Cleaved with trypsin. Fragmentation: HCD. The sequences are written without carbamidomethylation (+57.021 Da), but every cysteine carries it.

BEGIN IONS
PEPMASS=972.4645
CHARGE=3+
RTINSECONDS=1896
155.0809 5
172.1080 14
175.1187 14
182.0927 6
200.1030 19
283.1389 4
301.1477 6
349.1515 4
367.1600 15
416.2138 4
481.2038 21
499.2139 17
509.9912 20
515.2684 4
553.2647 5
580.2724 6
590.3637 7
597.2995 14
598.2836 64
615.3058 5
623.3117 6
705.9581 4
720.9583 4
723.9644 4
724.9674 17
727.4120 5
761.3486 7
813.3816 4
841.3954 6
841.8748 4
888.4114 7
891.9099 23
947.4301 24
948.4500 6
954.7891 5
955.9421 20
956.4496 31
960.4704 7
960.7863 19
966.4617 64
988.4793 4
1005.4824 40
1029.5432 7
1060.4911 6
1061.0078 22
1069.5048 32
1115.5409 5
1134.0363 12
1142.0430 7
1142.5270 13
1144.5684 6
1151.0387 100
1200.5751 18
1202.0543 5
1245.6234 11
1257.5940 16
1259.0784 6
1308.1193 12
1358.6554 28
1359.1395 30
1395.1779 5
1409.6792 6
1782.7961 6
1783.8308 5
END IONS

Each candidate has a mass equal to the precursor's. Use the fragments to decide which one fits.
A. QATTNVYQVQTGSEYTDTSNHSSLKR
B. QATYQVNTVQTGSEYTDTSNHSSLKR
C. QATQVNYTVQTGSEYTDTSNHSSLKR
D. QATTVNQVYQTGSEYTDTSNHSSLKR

A (QATTNVYQVQTGSEYTDTSNHSSLKR). Matched b and y fragment ions: 22 for A, 17 for B, 17 for C and 20 for D.

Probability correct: 99%
Peaks accounted for:
172.1080 a2
175.1187 y1
182.0927 b2-18
200.1030 b2
283.1389 b3-18
301.1477 b3
416.2138 internal-TTNV
499.2139 b5-17
515.2684 y9^2
590.3637 y5
597.2995 b6-18
598.2836 b6-17
615.3058 b6
623.3117 y11^2
727.4120 y6
761.3486 b7-17
841.3954 y15^2
888.4114 b8-18
891.9099 y16^2
947.4301 y17-17^2
955.9421 y17^2
956.4496 y17^2 iso1
966.4617 precursor-18^3
988.4793 b9-17
1005.4824 b9
1029.5432 y9
1060.4911 y19-18^2
1061.0078 y19-17^2
1069.5048 y19^2
1115.5409 b10-18
1142.0430 y20-18^2
1142.5270 y20-17^2
1144.5684 y10
1151.0387 y20^2
1200.5751 y21^2
1245.6234 y11
1257.5940 y22^2
1308.1193 y23^2
1358.6554 y24^2
1782.7961 y16